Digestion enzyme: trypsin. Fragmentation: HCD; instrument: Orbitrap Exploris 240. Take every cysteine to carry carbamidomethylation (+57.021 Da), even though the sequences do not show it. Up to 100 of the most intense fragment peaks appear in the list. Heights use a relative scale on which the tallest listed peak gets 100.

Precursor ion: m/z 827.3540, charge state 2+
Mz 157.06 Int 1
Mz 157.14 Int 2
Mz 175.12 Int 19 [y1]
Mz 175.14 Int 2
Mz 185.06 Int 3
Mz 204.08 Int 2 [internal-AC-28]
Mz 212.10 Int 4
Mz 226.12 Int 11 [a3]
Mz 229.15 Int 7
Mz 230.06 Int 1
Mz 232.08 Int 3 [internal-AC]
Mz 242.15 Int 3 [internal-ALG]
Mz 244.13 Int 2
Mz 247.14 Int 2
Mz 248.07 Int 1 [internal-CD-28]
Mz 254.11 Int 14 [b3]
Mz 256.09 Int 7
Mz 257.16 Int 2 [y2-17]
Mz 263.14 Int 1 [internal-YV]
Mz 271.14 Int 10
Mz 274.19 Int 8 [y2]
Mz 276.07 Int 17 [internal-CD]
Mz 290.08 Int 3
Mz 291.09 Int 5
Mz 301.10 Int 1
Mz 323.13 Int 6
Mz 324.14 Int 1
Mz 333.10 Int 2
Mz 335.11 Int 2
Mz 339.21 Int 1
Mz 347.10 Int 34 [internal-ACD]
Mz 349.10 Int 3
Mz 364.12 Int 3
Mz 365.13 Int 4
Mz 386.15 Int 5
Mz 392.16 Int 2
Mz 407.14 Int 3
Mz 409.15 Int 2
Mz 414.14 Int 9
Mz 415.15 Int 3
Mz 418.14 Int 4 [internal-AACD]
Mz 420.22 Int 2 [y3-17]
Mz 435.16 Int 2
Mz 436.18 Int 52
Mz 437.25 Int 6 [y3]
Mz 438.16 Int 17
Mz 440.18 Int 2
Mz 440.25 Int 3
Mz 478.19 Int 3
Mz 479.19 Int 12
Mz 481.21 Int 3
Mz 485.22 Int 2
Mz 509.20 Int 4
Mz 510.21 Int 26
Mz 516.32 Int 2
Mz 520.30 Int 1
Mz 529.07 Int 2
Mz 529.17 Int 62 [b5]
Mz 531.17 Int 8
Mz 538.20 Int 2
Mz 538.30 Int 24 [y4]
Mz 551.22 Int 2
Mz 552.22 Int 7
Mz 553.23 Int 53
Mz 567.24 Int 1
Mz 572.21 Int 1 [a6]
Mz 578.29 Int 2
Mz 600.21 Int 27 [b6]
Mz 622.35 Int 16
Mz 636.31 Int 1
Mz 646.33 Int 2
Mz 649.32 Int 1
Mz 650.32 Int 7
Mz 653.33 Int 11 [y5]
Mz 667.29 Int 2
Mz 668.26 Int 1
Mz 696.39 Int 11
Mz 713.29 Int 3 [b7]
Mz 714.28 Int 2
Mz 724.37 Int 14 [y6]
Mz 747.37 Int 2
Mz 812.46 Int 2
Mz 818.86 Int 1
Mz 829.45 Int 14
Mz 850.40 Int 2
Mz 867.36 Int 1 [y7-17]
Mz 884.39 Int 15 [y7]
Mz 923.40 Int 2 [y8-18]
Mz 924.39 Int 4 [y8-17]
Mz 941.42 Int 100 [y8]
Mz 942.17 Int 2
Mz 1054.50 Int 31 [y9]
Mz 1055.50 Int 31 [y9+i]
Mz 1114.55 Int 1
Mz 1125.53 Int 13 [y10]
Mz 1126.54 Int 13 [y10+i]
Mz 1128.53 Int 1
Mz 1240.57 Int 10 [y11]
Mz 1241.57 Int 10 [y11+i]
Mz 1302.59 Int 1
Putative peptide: (-17.03)-QAACDALGCADTYVR (99%)
Modifications: cyclisation to pyroglutamate on the N-terminus; Molecular formula: C67H104N20O25S2; Monoisotopic mass: 1652.6923 Da; Matched intensity: 58%; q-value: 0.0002; Observed mass: 1652.693 Da